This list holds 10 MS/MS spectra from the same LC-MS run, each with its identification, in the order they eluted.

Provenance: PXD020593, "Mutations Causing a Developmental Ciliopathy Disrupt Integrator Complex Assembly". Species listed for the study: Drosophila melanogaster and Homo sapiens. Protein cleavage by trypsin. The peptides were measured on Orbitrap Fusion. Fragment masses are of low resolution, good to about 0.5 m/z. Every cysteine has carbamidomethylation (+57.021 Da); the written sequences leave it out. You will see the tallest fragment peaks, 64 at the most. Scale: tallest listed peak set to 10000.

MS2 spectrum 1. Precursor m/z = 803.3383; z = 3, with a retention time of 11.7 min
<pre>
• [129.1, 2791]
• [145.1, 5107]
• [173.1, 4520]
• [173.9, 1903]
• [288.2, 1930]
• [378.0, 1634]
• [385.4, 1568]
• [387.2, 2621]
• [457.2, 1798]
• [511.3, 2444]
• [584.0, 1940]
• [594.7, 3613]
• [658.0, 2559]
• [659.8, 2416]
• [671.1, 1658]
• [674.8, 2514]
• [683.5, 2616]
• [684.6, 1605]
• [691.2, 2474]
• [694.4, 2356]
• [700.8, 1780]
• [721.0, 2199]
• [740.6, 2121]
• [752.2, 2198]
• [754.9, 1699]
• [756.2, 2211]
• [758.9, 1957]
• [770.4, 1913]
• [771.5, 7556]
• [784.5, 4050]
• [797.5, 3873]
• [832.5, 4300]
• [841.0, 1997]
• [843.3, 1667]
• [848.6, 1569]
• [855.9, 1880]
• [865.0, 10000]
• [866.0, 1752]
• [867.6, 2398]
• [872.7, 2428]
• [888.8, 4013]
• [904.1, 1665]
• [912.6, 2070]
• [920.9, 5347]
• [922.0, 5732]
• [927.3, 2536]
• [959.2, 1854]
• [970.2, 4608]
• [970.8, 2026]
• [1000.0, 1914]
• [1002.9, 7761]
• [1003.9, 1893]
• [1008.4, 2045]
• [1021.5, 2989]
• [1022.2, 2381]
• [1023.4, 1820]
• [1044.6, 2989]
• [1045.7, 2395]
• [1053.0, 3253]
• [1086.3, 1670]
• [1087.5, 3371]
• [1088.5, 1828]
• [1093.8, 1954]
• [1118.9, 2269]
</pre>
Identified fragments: a2 (145.1), b2 (173.1), y4++ (288.2), b4-H2O (387.2), b10++ (594.7), y10++ (691.2), y11++ (756.2), y12++ (784.5), parent-H2O+++ (797.5), y14++ (920.9), y15++ (1002.9), y16++ (1053.0), y17++ (1118.9)
Shortlist:
1. TAMTYICGECHHENEM(+15.99)RPR (highly likely)
Mods: oxidation on M16
Calculated mass: 2406.9926 Da
Source protein: DNA-directed RNA polymerases I, II, and III subunit RPABC4 (Polr2K, Q6IGE3)
Order not fixed by the main ion series: T1-A2, I6-C7, H11-E15, M16-R19

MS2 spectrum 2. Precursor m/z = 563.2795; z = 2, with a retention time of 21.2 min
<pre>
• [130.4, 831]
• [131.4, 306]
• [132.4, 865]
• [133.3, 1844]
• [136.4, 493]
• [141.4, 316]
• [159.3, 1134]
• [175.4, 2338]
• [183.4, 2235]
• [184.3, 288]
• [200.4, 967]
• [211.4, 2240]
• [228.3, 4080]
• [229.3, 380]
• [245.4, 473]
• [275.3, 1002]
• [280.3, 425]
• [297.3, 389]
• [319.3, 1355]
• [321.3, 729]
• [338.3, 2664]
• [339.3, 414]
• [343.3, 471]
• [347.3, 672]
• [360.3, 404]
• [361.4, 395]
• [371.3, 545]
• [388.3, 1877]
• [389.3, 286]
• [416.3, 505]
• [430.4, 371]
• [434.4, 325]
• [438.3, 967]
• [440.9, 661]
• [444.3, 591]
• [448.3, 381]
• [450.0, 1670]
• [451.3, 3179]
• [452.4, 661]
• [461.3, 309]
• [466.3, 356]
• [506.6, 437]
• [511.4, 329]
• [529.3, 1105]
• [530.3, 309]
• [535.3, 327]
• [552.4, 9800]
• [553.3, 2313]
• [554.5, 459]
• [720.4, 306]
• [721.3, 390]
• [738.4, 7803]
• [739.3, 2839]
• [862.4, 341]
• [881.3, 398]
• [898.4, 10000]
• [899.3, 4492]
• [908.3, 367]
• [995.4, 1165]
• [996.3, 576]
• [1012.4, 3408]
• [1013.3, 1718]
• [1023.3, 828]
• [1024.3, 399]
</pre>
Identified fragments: imm W (159.3), y1 (175.4), a2 (200.4), b2-NH3 (211.4), b2 (228.3), y2-NH3 (321.3), y2 (338.3), a3 (360.3), b3-NH3 (371.3), b3 (388.3), b3 isotope (389.3), y3-NH3 (434.4), y6++ (450.0), y3 (451.3), y3 isotope (452.4), y4-NH3 (535.3), y4 (552.4), y4 isotope (553.3), y5-H2O (720.4), y5 (738.4), y5 isotope (739.3), y6 (898.4), y6 isotope (899.3), y7-NH3 (995.4), y7-NH3 isotope (996.3), y7 (1012.4), y7 isotope (1013.3)
Shortlist:
1. LNCWTLYR (almost certain)
Mods: only the fixed ones
Calculated mass: 1124.5437 Da
Source protein: Integrator complex subunit 7 (defl, Q9VT41)
Order not fixed by the main ion series: none

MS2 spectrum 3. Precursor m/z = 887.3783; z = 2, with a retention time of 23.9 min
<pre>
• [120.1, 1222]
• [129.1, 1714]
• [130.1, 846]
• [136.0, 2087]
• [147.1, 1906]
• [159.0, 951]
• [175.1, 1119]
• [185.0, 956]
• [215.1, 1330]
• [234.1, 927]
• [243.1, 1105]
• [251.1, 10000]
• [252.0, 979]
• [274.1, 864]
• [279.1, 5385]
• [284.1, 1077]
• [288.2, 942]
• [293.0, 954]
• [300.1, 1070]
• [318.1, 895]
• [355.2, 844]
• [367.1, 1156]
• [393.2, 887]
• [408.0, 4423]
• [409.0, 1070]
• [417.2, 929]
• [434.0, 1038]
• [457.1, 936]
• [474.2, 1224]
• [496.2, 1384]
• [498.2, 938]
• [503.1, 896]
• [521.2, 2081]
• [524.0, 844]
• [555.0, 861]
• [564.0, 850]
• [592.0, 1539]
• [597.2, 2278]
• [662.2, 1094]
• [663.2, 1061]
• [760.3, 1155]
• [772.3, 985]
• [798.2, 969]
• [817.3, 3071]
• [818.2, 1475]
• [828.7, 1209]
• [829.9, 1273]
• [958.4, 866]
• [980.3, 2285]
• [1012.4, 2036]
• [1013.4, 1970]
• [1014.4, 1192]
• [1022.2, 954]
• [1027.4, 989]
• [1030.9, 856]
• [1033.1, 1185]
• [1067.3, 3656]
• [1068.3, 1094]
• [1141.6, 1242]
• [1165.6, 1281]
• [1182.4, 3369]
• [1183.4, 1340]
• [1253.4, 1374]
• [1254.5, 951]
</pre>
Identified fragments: y1-H2O (129.1), imm Y (136.0), y1 (147.1), a2 (251.1), b2 (279.1), y2-NH3 (293.0), y3 (367.1), b3 (408.0), b3 isotope (409.0), y4 (496.2), b4-H2O (503.1), b4 (521.2), y5 (597.2), y6 (760.3), y7 (817.3), y7 isotope (818.2), y14++ (829.9), y8 (980.3), y9 (1067.3), y9 isotope (1068.3), y10 (1182.4), y10 isotope (1183.4), y11 (1253.4), y11 isotope (1254.5)
Shortlist:
1. DYELADSYGYTEGYK (almost certain)
Mods: none
Calculated mass: 1772.7417 Da
Source protein: HL01515p (Dmel\CG5973, Q9VM11)
Order not fixed by the main ion series: G13-Y14

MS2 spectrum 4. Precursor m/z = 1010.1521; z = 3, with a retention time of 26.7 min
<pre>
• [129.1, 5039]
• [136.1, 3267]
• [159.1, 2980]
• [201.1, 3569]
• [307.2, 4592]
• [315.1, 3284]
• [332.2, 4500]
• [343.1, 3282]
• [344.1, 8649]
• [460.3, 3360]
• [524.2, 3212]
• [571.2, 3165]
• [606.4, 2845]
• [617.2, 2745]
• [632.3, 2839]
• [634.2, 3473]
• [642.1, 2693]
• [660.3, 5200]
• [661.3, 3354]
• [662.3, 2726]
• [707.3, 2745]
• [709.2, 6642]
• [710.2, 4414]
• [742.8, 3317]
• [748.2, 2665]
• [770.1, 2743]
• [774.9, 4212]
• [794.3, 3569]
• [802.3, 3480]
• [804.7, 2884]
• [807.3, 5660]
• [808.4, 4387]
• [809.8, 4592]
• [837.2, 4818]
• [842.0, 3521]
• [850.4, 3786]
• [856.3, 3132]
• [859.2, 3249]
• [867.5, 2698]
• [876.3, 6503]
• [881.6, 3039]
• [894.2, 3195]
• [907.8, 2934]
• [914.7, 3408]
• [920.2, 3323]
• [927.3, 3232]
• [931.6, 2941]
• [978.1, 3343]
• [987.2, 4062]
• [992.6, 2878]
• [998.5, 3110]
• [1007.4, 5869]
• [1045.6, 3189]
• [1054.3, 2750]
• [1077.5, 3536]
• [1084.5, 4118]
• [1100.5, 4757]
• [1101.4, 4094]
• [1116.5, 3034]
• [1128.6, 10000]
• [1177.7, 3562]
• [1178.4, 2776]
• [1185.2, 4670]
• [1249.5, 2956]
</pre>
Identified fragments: imm W (159.1), y3 (332.2), y4 (460.3), y6 (660.3), b16++ (774.9), y7 (807.3), y9 (1007.4), b23++ (1054.3), y11 (1177.7)
Shortlist:
1. VSGMWKPDSSAGSNSGSGSAGLSLFSLQGQK at M+1 (highly likely)
Mods: none
Calculated mass: 3026.4404 Da
Order not fixed by the main ion series: V1-G16, S17-A20, G21-L22, S26-L27, G29-K31

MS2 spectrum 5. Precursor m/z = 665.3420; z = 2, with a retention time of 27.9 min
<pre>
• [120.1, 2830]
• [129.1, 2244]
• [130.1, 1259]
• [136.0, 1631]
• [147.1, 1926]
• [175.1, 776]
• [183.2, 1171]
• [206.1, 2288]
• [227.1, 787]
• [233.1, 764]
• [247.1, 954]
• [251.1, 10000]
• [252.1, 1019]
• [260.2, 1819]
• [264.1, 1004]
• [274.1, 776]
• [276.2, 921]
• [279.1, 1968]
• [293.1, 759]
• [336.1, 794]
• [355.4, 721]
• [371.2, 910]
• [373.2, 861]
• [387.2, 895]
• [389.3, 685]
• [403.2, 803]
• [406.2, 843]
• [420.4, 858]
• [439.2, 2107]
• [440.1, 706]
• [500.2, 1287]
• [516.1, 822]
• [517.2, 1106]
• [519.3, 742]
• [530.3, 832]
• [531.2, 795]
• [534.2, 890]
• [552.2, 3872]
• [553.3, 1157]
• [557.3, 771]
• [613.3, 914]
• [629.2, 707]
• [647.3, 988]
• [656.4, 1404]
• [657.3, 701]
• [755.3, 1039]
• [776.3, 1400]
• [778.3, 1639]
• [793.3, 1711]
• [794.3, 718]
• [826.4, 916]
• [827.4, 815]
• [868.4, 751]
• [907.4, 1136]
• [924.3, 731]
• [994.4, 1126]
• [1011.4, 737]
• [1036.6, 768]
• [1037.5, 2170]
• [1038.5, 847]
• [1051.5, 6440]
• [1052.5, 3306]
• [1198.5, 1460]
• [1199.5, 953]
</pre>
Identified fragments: imm F (120.1), y1-H2O (129.1), imm Y (136.0), y1 (147.1), a2 (251.1), y2 (276.2), b2 (279.1), b3 (336.1), y3 (439.2), y3 isotope (440.1), b5-H2O or y4-H2O (534.2), y4 (552.2), y4 isotope (553.3), b6-H2O (647.3), parent-H2O++ (656.4), b7 or y6 (778.3), y7 (907.4), y8 (994.4), b9-H2O (1036.6), y9 (1051.5), y9 isotope (1052.5), y10 (1198.5), y10 isotope (1199.5)
Shortlist:
1. MFGSELILYEK (almost certain)
Mods: none
Calculated mass: 1328.6686 Da
Source protein: Polycomb protein Su(z)12 (Su(z)12, Q9NJG9)
Order not fixed by the main ion series: E5-I7

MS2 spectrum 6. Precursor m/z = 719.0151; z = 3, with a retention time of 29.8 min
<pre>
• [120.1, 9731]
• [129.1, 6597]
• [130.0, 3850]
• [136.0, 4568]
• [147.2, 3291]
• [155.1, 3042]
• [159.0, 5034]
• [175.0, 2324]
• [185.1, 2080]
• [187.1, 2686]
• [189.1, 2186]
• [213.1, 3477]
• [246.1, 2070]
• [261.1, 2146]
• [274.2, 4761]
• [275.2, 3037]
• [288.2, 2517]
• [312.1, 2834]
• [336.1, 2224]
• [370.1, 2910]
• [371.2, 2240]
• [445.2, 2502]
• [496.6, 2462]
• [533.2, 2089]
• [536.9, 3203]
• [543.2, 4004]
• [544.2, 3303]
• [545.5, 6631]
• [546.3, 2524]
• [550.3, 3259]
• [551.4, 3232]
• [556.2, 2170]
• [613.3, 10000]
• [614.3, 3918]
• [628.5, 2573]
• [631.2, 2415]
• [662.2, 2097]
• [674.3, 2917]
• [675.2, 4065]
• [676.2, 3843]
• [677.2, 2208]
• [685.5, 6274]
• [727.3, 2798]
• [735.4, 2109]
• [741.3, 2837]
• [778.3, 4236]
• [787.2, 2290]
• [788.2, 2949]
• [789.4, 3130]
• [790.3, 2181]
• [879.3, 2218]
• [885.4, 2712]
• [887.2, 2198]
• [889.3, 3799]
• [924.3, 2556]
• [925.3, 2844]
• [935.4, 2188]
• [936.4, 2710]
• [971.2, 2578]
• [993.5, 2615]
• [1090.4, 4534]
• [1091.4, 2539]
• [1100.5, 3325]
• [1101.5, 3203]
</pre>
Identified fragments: imm F (120.1), y1-H2O (129.1), y1 (147.2), b2 (159.0), b3 (246.1), y2 (261.1), y4 (445.2), b11++ (533.2), y11++ (545.5), y6 (631.2), b7-H2O (662.2), y7 (778.3), b17-H2O++ (789.4), y8 (879.3), y9 (936.4), y10 (993.5), y11 (1090.4), y11 isotope (1091.4)
Shortlist:
1. TGSTFADLASNPGGTFADLANK (almost certain)
Mods: none
Calculated mass: 2154.0229 Da
Source protein: E3 SUMO-protein ligase RanBP2 (Nup358, A0A0B4K7J2)
Order not fixed by the main ion series: T1-G2, T4-N11, A17-D18, L19-A20

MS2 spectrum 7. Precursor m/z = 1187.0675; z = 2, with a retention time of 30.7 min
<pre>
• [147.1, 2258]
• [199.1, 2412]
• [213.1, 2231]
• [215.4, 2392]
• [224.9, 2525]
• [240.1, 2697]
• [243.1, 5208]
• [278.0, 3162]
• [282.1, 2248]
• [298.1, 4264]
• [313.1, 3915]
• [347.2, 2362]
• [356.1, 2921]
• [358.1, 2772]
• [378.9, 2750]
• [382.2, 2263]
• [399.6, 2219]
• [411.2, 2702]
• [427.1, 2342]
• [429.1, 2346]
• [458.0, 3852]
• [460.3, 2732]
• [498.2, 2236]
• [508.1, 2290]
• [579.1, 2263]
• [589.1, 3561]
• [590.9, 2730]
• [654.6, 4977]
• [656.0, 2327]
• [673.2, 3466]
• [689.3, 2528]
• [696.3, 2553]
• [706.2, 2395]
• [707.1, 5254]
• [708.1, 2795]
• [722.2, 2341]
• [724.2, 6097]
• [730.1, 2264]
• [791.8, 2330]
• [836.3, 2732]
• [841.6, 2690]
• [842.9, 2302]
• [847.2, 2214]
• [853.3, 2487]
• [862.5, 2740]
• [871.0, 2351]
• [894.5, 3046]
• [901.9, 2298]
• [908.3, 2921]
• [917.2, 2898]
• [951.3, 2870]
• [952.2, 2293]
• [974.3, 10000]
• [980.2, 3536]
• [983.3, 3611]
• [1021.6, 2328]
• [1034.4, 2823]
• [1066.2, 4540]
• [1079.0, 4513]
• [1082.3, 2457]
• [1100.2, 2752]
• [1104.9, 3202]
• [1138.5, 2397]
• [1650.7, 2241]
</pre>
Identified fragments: y1 (147.1), b3 (313.1), y3 (347.2), b4 (427.1), y4 (460.3), y10++ (589.1), y11++ (654.6), y6-H2O (689.3), a7 (696.3), b7-H2O (706.2), y6 (707.1), y6 isotope (708.1), b7 (724.2), y7 (836.3), a9 (908.3), y8 (951.3), y17++ (974.3)
Shortlist:
1. LAQNPAEPDEMLLDECSLLSK (almost certain)
Mods: only the fixed ones
Calculated mass: 2372.1240 Da
Source protein: Mediator of RNA polymerase II transcription subunit 16 (MED16, Q9W278)
Order not fixed by the main ion series: L1-Q3, P5-E7, P8-E10, C16-S17, L19-S20

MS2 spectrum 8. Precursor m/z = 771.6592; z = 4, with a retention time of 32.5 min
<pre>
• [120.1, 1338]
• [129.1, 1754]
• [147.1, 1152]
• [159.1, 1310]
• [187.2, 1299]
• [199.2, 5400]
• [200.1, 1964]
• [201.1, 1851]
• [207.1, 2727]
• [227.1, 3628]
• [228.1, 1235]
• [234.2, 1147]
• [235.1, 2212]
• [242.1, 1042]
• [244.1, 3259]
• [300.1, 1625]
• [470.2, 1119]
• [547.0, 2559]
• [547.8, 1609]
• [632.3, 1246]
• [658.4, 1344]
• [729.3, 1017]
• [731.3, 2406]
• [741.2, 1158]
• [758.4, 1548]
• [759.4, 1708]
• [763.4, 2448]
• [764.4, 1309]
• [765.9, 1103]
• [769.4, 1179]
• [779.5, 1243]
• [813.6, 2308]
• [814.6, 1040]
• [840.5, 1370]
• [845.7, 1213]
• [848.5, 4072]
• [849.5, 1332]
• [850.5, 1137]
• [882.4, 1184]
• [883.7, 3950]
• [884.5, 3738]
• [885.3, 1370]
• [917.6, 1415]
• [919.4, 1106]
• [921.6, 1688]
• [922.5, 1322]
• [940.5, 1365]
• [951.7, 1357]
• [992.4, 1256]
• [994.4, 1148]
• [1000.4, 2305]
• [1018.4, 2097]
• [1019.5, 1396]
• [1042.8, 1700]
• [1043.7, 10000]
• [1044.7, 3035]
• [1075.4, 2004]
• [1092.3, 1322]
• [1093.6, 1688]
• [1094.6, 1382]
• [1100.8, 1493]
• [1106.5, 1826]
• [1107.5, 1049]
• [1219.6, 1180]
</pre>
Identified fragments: y1 (147.1), b2-H2O (227.1), y2 (234.2), y6 (632.3), b12++ (658.4), y7 (731.3), b14++ (763.4), b16++ (848.5), b17++ (883.7), b18++ or y19-H2O++ (940.5), y10-H2O (1000.4), y10 (1018.4), y10 isotope (1019.5)
Shortlist:
1. IMEKDPAKEGSEPLVAALADSSLVDAIVSK (highly likely)
Mods: none
Calculated mass: 3082.6108 Da
Order not fixed by the main ion series: I1-E12, P13-L14, V15-A16, L18-D20, S21-L23, D25-V28

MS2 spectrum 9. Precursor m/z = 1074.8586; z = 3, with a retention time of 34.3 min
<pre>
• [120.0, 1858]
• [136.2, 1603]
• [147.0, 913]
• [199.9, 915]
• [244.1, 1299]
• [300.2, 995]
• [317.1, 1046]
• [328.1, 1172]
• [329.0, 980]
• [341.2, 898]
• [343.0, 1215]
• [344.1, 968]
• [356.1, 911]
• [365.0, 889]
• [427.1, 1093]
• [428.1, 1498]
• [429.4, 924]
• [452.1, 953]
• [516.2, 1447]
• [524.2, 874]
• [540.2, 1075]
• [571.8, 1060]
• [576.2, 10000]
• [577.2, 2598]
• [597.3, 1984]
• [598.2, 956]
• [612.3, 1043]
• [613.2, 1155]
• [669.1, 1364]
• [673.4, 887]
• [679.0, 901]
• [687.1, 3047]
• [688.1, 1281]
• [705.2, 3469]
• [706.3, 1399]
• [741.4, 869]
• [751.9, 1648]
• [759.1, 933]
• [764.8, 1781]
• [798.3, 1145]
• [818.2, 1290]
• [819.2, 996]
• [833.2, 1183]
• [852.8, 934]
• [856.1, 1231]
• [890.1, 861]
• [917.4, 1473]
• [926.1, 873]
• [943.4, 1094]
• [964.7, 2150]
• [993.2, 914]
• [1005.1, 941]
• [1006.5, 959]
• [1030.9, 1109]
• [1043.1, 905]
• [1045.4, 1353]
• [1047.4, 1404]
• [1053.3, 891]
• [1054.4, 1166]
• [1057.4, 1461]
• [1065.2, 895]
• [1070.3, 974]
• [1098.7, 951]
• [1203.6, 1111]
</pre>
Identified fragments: y1 (147.0), b3 (300.2), y3 (365.0), y5 (576.2), y5 isotope (577.2), y12++ (673.4), y6-H2O (687.1), y6-H2O isotope (688.1), y6 (705.2), y6 isotope (706.3), y7 (818.2), y8 (917.4), y17++ (943.4), b19-H2O++ (1030.9), y9 (1045.4), a10 (1047.4)
Shortlist:
1. LSVSTPDSCQVYAILQDNSVQVLEPNSMK (highly likely)
Mods: only the fixed ones
Calculated mass: 3221.5584 Da
Source protein: Mediator of RNA polymerase II transcription subunit 16 (MED16, Q9W278)
Order not fixed by the main ion series: L1-V3, S4-Y12, A13-D17, N18-V20, P25-N26, S27-M28

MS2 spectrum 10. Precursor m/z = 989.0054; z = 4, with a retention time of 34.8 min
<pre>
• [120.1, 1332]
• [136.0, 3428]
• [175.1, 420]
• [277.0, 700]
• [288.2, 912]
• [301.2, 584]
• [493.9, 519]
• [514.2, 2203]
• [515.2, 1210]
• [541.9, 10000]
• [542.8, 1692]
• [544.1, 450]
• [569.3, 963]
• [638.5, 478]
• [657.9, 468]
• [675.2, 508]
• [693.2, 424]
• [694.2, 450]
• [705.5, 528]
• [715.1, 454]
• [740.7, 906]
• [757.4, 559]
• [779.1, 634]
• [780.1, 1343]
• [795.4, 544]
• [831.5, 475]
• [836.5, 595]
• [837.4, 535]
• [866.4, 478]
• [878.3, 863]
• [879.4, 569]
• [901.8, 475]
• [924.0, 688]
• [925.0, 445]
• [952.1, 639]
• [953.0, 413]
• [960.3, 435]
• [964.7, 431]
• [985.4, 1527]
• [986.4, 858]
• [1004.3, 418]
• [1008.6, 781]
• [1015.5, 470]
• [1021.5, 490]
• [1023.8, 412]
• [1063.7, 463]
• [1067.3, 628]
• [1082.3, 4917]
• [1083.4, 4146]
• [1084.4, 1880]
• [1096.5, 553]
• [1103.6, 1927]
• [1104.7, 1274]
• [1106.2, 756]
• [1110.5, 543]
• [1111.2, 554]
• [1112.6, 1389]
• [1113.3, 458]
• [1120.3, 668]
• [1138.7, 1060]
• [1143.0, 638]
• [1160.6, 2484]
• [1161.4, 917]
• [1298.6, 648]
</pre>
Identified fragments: imm F (120.1), imm Y (136.0), y1 (175.1), y2 (288.2), b3 (301.2), y4 (514.2), y9++ (541.9), b6-H2O (675.2), b6 (693.2), y6 (757.4), b15++ (795.4), b17++ (924.0), y8 (985.4), y8 isotope (986.4), y9 (1082.3), y9 isotope (1083.4), b20++ (1103.6), b21++ (1160.6)
Shortlist:
1. SVNMNFLKPGSAETLTRPVYIFEYLPPMQDPELR (highly likely)
Mods: none
Calculated mass: 3951.9903 Da
Order not fixed by the main ion series: S1-N3, M4-F6, L7-L15, T16-R17, P18-Y20, F22-L25, P27-M28, Q29-D30, P31-E32